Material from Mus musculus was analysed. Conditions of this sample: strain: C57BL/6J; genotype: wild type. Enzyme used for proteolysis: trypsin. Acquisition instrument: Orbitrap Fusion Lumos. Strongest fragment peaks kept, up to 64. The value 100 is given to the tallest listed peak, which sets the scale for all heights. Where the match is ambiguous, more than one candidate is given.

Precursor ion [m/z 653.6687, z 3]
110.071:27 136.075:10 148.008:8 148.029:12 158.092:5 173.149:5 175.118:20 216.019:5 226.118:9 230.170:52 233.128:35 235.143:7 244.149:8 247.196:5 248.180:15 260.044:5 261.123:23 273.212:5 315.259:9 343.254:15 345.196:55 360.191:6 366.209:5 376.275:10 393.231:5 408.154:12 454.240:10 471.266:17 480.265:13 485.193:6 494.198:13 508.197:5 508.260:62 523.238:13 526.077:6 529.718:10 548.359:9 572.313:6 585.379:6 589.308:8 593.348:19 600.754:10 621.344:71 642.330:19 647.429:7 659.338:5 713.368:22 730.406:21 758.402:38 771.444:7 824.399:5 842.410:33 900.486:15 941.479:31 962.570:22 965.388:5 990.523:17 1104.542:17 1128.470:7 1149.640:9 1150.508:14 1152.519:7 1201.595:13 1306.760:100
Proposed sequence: (tmt)-DYLHPYVEAGNPQAR
Confidence in the match: very high
Mods: a TMT 6/10/11-plex tag on the N-terminus; Formula: C85[13C]4H132N23[15N]O26; Monoisotopic mass: 1957.9849 Da; Mass error: -0.3 ppm; Bond coverage: 11 of 14; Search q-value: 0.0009; Protein's organism: Mus musculus
Ions assigned: 621.344 b3 | 508.260 b2 | 345.196 b1 | 230.170 tag ion | 758.402 b4 | 233.128 int. PY-CO | 842.410 y8 | 941.479 y9 | 110.071 immonium H | 261.123 int. PY | 713.368 y7 | 730.406 a4 | 175.118 y1 | 642.330 y6 | 593.348 a3 | 471.266 y4 | 1104.542 y10 | 480.265 a2 | 1201.595 y11 | 454.240 y4-NH3 | 136.075 immonium Y | 226.118 int. PQ | 360.191 int. PYV | 158.092 y1-NH3 | 659.338 b9^2 | 824.399 y8-H2O